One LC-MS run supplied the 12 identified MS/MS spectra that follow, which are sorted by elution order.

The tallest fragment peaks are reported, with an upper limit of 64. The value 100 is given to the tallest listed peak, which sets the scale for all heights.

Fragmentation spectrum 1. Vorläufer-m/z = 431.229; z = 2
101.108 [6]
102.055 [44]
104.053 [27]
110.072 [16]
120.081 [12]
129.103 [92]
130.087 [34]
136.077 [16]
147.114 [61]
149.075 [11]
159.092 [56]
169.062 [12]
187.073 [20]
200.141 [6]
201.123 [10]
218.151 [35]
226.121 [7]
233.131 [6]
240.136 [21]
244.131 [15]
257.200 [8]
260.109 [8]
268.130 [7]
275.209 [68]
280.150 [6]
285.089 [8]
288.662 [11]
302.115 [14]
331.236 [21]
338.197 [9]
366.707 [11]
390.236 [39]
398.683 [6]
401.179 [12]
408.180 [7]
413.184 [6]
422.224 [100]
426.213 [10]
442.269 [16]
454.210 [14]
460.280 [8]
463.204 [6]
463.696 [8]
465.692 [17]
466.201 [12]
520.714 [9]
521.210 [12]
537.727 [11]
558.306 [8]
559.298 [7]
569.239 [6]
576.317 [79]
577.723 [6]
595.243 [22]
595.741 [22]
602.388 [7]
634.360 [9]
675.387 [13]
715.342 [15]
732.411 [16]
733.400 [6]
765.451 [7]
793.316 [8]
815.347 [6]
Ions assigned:
147.114	y1 +K
275.209	y2 +K
390.236	y3 +D
576.317	y4 +W
288.662	y4^2
675.387	y5 +V
338.197	y5^2
732.411	y6 +G
366.707	y6^2
187.073	b2 +EG
715.342	b6
129.103	y1-H2O
130.087	y1-NH3
257.200	y2-H2O
558.306	y4-H2O
280.150	y4-NH3^2
169.062	b2-H2O
268.130	b3-H2O
454.210	b4-H2O
569.239	b5-H2O
102.055	a1
422.224	precursor-H2O^2
244.131	DK internal
302.115	WD internal
101.108	K immonium
159.092	W immonium
Peptide: EGVWDKK
Chance of being right: 0.99
PTMs: none
Calculated monoisotopic mass: 860.4392 Da
Explained intensity: 63%

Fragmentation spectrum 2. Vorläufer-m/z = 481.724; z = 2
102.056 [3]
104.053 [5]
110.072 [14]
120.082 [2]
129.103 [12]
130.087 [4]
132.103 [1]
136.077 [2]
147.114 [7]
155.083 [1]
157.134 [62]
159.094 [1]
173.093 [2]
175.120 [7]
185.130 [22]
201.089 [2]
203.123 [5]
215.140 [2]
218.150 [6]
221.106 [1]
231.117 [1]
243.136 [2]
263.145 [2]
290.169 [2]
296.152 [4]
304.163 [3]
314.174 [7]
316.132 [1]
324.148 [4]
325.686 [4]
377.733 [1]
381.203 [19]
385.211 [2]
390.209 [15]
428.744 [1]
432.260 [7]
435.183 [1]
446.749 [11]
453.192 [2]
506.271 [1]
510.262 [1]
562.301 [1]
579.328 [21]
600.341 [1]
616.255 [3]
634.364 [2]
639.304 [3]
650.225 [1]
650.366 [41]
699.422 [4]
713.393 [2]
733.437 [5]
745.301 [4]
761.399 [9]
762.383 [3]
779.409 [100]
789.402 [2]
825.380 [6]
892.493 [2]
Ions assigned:
147.114	y1 +K
218.150	y2 +A
510.262	y4 +YE
639.304	y5 +E
825.380	y6 +W
324.148	b2 +HW
453.192	b3 +E
616.255	b4 +Y
745.301	b5 +E
129.103	y1-H2O
130.087	y1-NH3
435.183	b3-H2O
296.152	a2
102.056	E immonium
110.072	H immonium
136.077	Y immonium
159.094	W immonium
Peptide: HWEYEAK
Chance of being right: 0.90
PTMs: none
Calculated monoisotopic mass: 961.4294 Da
Explained intensity: 17%

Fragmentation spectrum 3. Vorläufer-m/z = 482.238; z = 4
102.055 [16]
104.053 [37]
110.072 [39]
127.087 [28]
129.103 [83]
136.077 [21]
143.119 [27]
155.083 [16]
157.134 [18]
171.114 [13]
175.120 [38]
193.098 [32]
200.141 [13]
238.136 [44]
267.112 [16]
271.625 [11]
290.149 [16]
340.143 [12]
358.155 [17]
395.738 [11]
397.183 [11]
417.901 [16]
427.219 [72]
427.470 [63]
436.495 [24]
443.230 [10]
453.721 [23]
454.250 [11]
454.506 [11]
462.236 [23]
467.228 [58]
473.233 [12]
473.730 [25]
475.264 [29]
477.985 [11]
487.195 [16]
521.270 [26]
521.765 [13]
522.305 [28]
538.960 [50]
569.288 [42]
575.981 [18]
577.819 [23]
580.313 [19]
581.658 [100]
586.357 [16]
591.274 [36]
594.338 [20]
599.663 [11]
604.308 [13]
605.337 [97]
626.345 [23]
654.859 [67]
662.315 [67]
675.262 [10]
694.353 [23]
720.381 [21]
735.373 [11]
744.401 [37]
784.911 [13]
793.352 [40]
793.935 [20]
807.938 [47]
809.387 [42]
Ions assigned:
175.120	y1 +R
290.149	y2 +D
475.264	y4 +GK
238.136	y4^2
604.308	y5 +E
443.230	y8^2 +PPS
521.270	y9^2 +R
577.819	y10^2 +I
626.345	y11^2 +P
417.901	y11^3
654.859	y12^2 +G
720.381	y13^2 +M
784.911	y14^2 +E
569.288	y15^3 +H
427.219	y15^4
358.155	b3 +GYH
487.195	b4 +E
675.262	b6 +MG
340.143	b3-H2O
193.098	a2
477.985	precursor-NH3^4
102.055	E immonium
104.053	M immonium
110.072	H immonium
136.077	Y immonium
427.470	y15^4 isotope
Peptide: GYHEMGPIRPPSEGKDR
Chance of being right: 0.90
PTMs: none
Calculated monoisotopic mass: 1924.9214 Da
Explained intensity: 39%

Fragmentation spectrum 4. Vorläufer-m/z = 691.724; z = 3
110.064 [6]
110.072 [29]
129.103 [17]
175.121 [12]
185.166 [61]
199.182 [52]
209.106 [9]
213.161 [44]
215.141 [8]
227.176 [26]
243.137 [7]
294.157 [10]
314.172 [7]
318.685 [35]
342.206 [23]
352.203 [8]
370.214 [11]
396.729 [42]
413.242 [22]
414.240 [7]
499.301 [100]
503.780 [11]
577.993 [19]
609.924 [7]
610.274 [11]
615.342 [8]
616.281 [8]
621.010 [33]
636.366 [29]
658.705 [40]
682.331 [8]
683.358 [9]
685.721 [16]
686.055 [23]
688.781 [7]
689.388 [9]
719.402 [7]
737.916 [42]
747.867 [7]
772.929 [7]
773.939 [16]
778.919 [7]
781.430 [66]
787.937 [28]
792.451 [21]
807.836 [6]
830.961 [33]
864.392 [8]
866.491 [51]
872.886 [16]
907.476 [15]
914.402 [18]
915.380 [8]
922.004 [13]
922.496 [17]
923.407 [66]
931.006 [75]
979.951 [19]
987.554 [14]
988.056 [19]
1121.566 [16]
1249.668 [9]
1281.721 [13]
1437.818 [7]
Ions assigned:
175.121	y1 +R
499.301	y4 +PIN
636.366	y5 +H
318.685	y5^2
792.451	y7 +GV
396.729	y7^2
907.476	y8 +D
503.780	y9^2 +V
1121.566	y10 +D
1249.668	y11 +K
689.388	y12^2 +K
737.916	y13^2 +P
781.430	y14^2 +S
830.961	y15^2 +V
866.491	y16^2 +A
577.993	y16^3
931.006	y17^2 +E
621.010	y17^3
987.554	y18^2 +L
658.705	y18^3
213.161	b2 +VL
342.206	b3 +E
413.242	b4 +A
1281.721	b12
1437.818	b14 +GV
719.402	b14^2
787.937	b15^2 +H
772.929	y14-NH3^2
922.004	y17-H2O^2
922.496	y17-NH3^2
778.919	b15-H2O^2
185.166	a2
685.721	precursor-H2O^3
686.055	precursor-NH3^3
215.141	LE-CO internal
243.137	LE internal
294.157	GVH internal
314.172	LEA internal
110.072	H immonium
988.056	y18^2 isotope
Peptide: VLEAVSPKKDVDGVHPINR
Chance of being right: 0.99
PTMs: none
Calculated monoisotopic mass: 2072.1378 Da
Explained intensity: 74%

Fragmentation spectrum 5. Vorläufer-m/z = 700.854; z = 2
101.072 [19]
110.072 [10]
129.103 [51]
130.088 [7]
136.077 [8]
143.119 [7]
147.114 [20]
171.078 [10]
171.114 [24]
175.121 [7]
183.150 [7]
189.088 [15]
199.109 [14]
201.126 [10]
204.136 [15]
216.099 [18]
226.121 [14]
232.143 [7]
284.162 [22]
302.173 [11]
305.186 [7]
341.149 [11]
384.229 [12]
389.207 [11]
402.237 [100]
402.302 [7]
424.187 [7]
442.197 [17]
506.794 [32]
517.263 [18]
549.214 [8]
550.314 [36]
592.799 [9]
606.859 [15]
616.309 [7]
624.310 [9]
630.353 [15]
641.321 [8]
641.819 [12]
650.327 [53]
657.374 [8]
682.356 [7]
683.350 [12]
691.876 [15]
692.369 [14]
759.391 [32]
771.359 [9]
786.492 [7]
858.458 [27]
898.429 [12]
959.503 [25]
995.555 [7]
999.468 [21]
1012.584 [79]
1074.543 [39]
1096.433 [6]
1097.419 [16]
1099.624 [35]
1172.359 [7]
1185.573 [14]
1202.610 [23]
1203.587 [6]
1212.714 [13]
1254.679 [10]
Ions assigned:
147.114	y1 +K
204.136	y2 +G
305.186	y3 +T
402.237	y4 +P
517.263	y5 +D
630.353	y6 +I
759.391	y7 +E
858.458	y8 +V
959.503	y9 +T
1074.543	y10 +D
1202.610	y11 +Q
650.327	y12^2 +P
199.109	b2 +TP
442.197	b4 +QD
771.359	b7 +TVE
999.468	b9 +ID
129.103	y1-H2O
130.088	y1-NH3
384.229	y4-H2O
1185.573	y11-NH3
592.799	y11-H2O^2
641.321	y12-H2O^2
641.819	y12-NH3^2
424.187	b4-H2O
624.310	b6-H2O
171.114	a2
201.126	TV internal
226.121	PQ internal
341.149	PQD internal
101.072	Q immonium
Peptide: TPQDTVEIDPTGK
Chance of being right: 0.99
PTMs: none
Calculated monoisotopic mass: 1399.6831 Da
Explained intensity: 57%

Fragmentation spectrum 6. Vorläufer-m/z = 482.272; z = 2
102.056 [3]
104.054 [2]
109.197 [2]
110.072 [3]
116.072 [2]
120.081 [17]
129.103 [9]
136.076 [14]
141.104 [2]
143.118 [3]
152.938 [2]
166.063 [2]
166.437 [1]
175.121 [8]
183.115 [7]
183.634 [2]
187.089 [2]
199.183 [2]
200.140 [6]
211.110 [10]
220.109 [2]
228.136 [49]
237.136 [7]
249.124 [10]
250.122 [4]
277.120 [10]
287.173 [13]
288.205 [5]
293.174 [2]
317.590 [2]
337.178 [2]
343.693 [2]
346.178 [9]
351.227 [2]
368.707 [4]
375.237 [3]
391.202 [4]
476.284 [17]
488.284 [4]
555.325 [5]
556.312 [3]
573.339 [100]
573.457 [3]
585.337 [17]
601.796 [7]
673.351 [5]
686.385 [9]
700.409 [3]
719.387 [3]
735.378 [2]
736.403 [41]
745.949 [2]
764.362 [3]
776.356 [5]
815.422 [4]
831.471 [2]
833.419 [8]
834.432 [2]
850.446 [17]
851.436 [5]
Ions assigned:
175.121	y1 +R
288.205	y2 +I
375.237	y3 +S
476.284	y4 +T
573.339	y5 +P
287.173	y5^2
736.403	y6 +Y
368.707	y6^2
850.446	y7 +N
228.136	b2 +LN
391.202	b3 +Y
555.325	y5-H2O
556.312	y5-NH3
833.419	y7-NH3
211.110	b2-NH3
200.140	a2
136.076	Y immonium
Peptide: LNYPTSIR
Chance of being right: 0.99
PTMs: none
Calculated monoisotopic mass: 962.5185 Da
Explained intensity: 62%

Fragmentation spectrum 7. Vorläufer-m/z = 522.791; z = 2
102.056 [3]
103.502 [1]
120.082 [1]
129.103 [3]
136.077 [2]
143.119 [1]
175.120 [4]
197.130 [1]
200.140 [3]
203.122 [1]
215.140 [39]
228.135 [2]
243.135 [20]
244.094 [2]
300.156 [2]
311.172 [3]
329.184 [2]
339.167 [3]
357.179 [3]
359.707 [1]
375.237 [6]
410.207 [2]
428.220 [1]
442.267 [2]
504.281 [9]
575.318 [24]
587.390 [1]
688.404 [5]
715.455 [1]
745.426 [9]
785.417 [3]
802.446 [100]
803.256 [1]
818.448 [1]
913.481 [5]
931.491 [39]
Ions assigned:
175.120	y1 +R
375.237	y3 +SL
504.281	y4 +E
575.318	y5 +A
688.404	y6 +L
745.426	y7 +G
802.446	y8 +G
931.491	y9 +E
243.135	b2 +IE
300.156	b3 +G
357.179	b4 +G
785.417	y8-NH3
913.481	y9-H2O
339.167	b4-H2O
215.140	a2
329.184	a4
228.135	GGL internal
244.094	EGG internal
102.056	E immonium
Peptide: IEGGLAESLR
Chance of being right: 0.99
PTMs: none
Calculated monoisotopic mass: 1043.5611 Da
Explained intensity: 91%

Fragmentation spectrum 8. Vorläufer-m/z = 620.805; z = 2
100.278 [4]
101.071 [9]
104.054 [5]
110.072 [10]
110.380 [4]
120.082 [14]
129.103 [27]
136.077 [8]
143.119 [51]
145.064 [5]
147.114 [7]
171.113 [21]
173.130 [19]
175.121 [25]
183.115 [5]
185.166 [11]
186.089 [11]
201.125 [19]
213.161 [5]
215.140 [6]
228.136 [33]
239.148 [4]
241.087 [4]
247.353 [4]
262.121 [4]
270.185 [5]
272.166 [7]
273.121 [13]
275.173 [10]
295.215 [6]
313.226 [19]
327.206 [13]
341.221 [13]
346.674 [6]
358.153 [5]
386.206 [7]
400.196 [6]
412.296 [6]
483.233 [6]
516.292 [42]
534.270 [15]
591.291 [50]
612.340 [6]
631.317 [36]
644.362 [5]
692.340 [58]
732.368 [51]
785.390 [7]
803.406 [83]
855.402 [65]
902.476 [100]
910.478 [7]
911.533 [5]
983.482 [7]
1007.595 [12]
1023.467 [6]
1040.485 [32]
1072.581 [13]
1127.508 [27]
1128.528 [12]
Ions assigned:
175.121	y1 +R
534.270	y4 +PFD
591.291	y5 +G
692.340	y6 +T
346.674	y6^2
855.402	y7 +Y
1040.485	y9 +GQ
1127.508	y10 +S
201.125	b2 +LS
386.206	b4 +GQ
273.121	y2-NH3
483.233	y8-H2O^2
1023.467	y9-NH3
183.115	b2-H2O
173.130	a2
101.071	Q immonium
120.082	F immonium
136.077	Y immonium
Peptide: LSGQYTGPFDR
Chance of being right: 0.99
PTMs: none
Calculated monoisotopic mass: 1239.5884 Da
Explained intensity: 36%

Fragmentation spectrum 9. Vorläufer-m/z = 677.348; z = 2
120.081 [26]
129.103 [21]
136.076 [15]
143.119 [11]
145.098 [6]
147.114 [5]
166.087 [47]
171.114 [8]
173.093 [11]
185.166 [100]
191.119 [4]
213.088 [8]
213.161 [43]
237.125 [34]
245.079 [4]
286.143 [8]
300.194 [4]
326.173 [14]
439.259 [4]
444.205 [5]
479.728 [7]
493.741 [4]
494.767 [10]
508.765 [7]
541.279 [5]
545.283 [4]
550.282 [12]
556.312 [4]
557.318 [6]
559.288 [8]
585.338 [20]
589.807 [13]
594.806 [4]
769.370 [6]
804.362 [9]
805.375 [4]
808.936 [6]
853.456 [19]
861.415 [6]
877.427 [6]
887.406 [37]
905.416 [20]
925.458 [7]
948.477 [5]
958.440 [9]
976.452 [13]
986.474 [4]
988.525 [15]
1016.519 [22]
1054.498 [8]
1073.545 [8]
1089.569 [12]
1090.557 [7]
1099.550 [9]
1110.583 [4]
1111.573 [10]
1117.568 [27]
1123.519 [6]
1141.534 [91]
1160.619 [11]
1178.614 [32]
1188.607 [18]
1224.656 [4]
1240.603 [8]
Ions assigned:
166.087	y1 +F
237.125	y2 +A
925.458	y8
1054.498	y9 +E
1141.534	y10 +S
1240.603	y11 +V
213.161	b2 +LV
300.194	b3 +S
585.338	b5 +ER
853.456	b8 +PGN
1016.519	b9 +Y
508.765	b9^2
1117.568	b10 +T
559.288	b10^2
1188.607	b11 +A
594.806	b11^2
1123.519	y10-H2O
1099.550	b10-H2O
550.282	b10-H2O^2
185.166	a2
988.525	a9
1089.569	a10
1160.619	a11
145.098	TA-CO internal
173.093	TA internal
120.081	F immonium
136.076	Y immonium
Peptide: LVSERPGNYTAF
Chance of being right: 0.99
PTMs: none
Calculated monoisotopic mass: 1352.6725 Da
Explained intensity: 64%

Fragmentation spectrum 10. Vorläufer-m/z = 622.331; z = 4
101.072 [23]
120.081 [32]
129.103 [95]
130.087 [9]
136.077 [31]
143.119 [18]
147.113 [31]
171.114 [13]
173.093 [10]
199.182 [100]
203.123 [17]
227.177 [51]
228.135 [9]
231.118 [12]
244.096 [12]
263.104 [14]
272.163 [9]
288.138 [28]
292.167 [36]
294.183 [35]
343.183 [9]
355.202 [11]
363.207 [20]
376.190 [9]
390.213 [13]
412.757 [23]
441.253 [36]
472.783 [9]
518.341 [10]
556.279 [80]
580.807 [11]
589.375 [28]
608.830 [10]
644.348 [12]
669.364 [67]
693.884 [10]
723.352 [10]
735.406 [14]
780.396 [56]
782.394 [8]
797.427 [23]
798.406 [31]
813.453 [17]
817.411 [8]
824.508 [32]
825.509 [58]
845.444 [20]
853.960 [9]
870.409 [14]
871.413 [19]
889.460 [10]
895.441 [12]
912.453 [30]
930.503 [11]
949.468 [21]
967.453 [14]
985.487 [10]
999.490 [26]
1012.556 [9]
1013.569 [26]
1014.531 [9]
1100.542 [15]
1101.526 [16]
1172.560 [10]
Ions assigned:
147.113	y1 +K
294.183	y2 +F
441.253	y3 +F
556.279	y4 +D
669.364	y5 +I
797.427	y6 +Q
912.453	y7 +D
999.490	y8 +S
1100.542	y9 +T
949.468	y17^2
227.177	b2 +LL
518.341	b4 +YK
589.375	b5 +A
930.503	b8 +PED
608.830	b11^2 +GKT
644.348	b12^2 +A
693.884	b13^2 +V
845.444	b16^2 +TSD
129.103	y1-H2O
130.087	y1-NH3
780.396	y6-NH3
390.213	y6-H2O^2
895.441	y7-NH3
735.406	b14-H2O^2
1014.531	b19-H2O^2
199.182	a2
143.119	AV-CO internal
171.114	AV internal
173.093	TA internal
244.096	DQ internal
263.104	DF internal
272.163	TAV internal
292.167	YK internal
363.207	YKA internal
376.190	IDF internal
101.072	Q immonium
120.081	F immonium
136.077	Y immonium
Peptide: LLYKAPEDGKTAVTSDQIDFFK
Chance of being right: 0.99
PTMs: none
Calculated monoisotopic mass: 2485.2741 Da
Explained intensity: 71%

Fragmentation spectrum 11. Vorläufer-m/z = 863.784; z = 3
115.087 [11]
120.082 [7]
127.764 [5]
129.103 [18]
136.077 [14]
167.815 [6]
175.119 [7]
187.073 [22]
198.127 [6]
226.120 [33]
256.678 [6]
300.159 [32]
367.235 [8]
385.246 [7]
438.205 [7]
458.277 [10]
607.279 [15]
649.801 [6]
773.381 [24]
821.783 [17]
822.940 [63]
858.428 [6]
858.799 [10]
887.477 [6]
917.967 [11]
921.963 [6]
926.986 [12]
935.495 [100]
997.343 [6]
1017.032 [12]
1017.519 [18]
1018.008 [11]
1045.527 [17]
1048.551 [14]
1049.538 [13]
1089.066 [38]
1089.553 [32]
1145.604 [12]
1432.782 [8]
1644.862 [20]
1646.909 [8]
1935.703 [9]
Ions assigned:
175.119	y1 +R
458.277	y4 +PVS
773.381	y7 +GEE
1048.551	y9 +FK
1432.782	y13
1644.862	y15 +PD
822.940	y15^2
935.495	y17^2 +PQ
1017.032	y18^2 +Y
1045.527	y19^2 +G
1089.066	y20^2 +S
1145.604	y21^2 +I
187.073	b2 +EG
300.159	b3 +L
926.986	y17-NH3^2
198.127	PQ-CO internal
226.120	PQ internal
385.246	GTLI internal
438.205	PQPD internal
120.082	F immonium
136.077	Y immonium
Peptide: EGLISGYPQPDGTLIFKGEEPVSR
Chance of being right: 0.99
PTMs: none
Calculated monoisotopic mass: 2588.3122 Da
Explained intensity: 67%

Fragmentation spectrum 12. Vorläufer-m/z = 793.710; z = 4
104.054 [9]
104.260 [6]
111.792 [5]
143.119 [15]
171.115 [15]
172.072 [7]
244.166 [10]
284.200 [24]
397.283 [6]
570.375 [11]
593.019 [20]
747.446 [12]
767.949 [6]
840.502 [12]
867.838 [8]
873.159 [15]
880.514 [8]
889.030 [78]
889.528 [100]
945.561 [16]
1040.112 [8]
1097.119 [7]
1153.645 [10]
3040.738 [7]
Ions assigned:
244.166	y2 +PK
570.375	y5 +GLR
747.446	y13^2
840.502	y15^2 +SV
889.030	y16^2 +P
593.019	y16^3
945.561	y17^2 +L
1153.645	y21^2
873.159	y24^3 +PTL
171.115	b2 +AV
284.200	b3 +L
397.283	b4 +I
880.514	y16-NH3^2
143.119	a2
172.072	NG internal
104.054	M immonium
889.528	y16^2 isotope
Peptide: AVLIGTPTLNNGMLPSVSAFLTYLKGLRPK
Chance of being right: 0.90
PTMs: none
Calculated monoisotopic mass: 3170.7890 Da
Explained intensity: 89%

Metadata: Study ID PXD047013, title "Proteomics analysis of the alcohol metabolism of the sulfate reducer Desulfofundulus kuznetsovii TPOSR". Sample origin: Desulfofundulus sp. TPOSR. Sample details: strain: TPOSR (DSM 110707); genome: GCF_011393055.1; material: cells; treatment: methanol (20 mM) as electron donor; time: mid-exponential phase. Protease for the digest: trypsin. Peptides were fragmented with HCD and the spectra were recorded on Orbitrap Exploris 480.